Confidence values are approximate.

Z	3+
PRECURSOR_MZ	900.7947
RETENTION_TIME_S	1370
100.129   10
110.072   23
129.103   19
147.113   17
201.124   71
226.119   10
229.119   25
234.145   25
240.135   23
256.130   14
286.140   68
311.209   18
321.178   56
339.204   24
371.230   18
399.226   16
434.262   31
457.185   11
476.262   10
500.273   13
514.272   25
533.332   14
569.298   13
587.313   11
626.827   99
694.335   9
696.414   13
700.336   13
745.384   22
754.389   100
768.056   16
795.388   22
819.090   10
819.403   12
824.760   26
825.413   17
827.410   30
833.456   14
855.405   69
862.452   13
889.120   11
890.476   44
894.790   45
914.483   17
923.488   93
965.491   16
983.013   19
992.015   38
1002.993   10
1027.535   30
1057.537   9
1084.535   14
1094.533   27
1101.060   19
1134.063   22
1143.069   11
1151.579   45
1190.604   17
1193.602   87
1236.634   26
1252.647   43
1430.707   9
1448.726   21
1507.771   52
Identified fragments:
- y(1) +K, 147.113
- y(2) +S, 234.145
- y(3) +S, 321.178
- y(4) +I, 434.262
- y(5) +V, 533.332
- y(7) +HY, 833.456
- y(8) +G, 890.476
- y(9) +H, 1027.535
- y(9)++, 514.272
- y(11) +PQ, 1252.647
- y(11)++, 626.827
- y(14) +PGT, 1507.771
- y(14)++, 754.389
- y(18)++, 923.488
- y(19)++ +H, 992.015
- y(20)++ +M, 1057.537
- y(21)++ +S, 1101.060
- y(22)++ +T, 1151.579
- y(24)++ +GI, 1236.634
- y(24)+++, 824.760
- y(25)+++ +I, 862.452
- b(2) +DI, 229.119
- b(3) +G, 286.140
- b(4) +I, 399.226
- b(5) +T, 500.273
- b(8) +SMH, 855.405
- b(11) +PAA, 1094.533
- b(12) +V, 1193.602
- b(15) +PGT, 1448.726
- b(20)++, 1002.993
- b(22)++ +YV, 1134.063
- b(23)++ +I, 1190.604
- y(1)-H2O, 129.103
- y(14)-H2O++, 745.384
- y(18)-H2O++, 914.483
- y(19)-H2O++, 983.013
- y(22)-NH3++, 1143.069
- b(6)-H2O, 569.298
- b(7)-H2O, 700.336
- b(15)-H2O, 1430.707
- a(2), 201.124
- a(4), 371.230
- a(8), 827.410
- prec-H2O+++, 894.790
- internal-PQ, 226.119
- internal-PAA, 240.135
- internal-PGT, 256.130
- internal-PAAV, 339.204
- internal-TSMH, 457.185
- immonium H, 110.072
Call: DIGITSMHPAAVPGTPQHGHYVISSK (secure, 99%)
Chemical formula: C119H186N34O36S; Theoretical neutral mass: 2699.3490 Da; Error: +4.9 ppm; Share of listed intensity explained: 89%; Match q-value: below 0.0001; Taxon: Methanococcus maripaludis; Precursor neutral mass: 2699.362 Da

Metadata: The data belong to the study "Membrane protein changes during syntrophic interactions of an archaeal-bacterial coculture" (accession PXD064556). The study's record names Nitratidesulfovibrio vulgaris str. Hildenborough and Methanococcus maripaludis S2. Sample details: treatment: monoculture; material: whole cells; medium: CCMA medium, anaerobic, 37 °C; time: stationary phase. Peptides were generated by digestion with trypsin. Spectra were acquired by HCD fragmentation; the instrument was Orbitrap Exploris 480.